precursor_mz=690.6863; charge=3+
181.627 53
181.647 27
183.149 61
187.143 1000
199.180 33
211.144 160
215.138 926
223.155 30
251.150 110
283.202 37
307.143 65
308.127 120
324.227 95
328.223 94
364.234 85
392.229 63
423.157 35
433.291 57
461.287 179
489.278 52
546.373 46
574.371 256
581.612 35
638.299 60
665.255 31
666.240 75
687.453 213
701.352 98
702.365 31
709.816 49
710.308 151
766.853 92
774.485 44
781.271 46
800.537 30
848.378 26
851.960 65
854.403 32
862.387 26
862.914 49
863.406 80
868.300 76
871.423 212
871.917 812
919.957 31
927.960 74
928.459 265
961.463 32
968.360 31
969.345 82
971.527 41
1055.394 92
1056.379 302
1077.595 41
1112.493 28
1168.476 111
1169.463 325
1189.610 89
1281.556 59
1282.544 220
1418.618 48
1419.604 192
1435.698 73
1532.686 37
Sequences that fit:
- TLIPLIHLLSTSDN(+0.98)EDC(+57.02)K - 80%
What each peak is:
IP-CO internal 183.149
a2 187.143
IP internal 211.144
b2 215.138
IH-CO internal 223.155
IH internal 251.150
y2 307.143
LIP internal 324.227
b3 328.223
LIH internal 364.234
PLIH internal 461.287
PLIHL internal 574.371
y15^3+ 581.612
y5 666.240
PLIHLL internal 687.453
y12^2+ 710.308
y13^2+ 766.853
y6 781.271
y15-H2O^2+ 862.914
y15-NH3^2+ 863.406
y7 868.300
y15^2+ 871.917
y16^2+ 928.459
y8 969.345
y9 1056.379
y10 1169.463
y11 1282.544
y12 1419.604
y13 1532.686

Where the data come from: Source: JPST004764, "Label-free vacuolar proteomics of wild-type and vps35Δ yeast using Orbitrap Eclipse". The sample analysed here came from Saccharomyces cerevisiae. Sample details: strain: BY4741; material: isolated vacuoles; genotype: vps35 deletion; time: stationary phase. The protease used was trypsin. Acquisition: HCD on Orbitrap Eclipse.